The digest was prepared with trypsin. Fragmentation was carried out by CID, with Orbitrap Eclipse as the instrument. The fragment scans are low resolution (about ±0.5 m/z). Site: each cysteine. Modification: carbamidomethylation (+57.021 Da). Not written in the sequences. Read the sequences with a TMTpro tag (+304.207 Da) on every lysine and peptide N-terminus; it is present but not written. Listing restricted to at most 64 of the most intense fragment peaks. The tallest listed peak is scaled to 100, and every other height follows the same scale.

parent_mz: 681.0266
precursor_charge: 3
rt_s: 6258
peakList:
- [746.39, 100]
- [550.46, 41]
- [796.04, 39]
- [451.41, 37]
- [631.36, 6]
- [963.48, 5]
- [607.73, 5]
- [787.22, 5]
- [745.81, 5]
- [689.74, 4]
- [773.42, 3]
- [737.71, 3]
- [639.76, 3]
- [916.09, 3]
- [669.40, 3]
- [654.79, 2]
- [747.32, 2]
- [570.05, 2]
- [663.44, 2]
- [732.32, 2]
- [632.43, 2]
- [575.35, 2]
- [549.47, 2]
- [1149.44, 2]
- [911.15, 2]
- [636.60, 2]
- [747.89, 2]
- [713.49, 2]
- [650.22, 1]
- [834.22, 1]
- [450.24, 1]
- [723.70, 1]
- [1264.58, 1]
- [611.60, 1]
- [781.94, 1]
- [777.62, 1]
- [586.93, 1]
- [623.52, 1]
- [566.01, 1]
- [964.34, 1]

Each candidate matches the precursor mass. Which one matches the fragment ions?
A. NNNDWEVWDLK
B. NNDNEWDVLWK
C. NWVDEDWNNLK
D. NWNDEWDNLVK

Best fit: D
Matched b and y ions: 2 for A, 3 for B, 3 for C and 8 for D.

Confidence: 99%
Explained peaks: [(451.41, "y1"), (550.46, "y2"), (663.44, "y3"), (963.48, "b5"), (689.74, "b8^2"), (746.39, "b9^2"), (796.04, "b10^2"), (964.34, "b5+i")]